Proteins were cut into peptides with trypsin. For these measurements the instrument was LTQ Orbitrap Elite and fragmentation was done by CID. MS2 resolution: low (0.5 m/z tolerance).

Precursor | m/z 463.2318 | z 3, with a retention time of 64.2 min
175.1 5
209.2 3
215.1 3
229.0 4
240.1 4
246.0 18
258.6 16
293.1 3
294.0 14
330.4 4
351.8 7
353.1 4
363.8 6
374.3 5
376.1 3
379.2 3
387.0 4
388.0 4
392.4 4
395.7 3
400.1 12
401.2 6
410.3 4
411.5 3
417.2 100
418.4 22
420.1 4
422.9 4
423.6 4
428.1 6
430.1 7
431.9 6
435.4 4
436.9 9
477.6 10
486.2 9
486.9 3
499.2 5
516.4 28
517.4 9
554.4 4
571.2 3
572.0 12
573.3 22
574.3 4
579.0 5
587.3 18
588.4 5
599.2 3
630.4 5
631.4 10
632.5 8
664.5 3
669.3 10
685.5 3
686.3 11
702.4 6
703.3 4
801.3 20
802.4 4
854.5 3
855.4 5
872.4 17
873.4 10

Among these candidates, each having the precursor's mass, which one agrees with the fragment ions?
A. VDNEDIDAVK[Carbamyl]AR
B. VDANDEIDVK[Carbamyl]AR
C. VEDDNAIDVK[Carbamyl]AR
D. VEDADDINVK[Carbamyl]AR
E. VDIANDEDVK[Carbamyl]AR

Choice A (VDNEDIDAVK[Carbamyl]AR). Count of matched b and y ions: 16 for A, 14 for B, 11 for C, 12 for D and 11 for E.

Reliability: 90%
Identified fragments:
175.1,y1
215.1,b2
258.6,y4^2
351.8,y6^2
417.2,y3
418.4,y3+i
436.9,b8^2
486.2,b9^2
516.4,y4
517.4,y4+i
572.0,b10^2
573.3,b5
574.3,b5+i
587.3,y5
588.4,y5+i
669.3,b6-NH3
686.3,b6
702.4,y6
801.3,b7
802.4,b7+i
872.4,b8
873.4,b8+i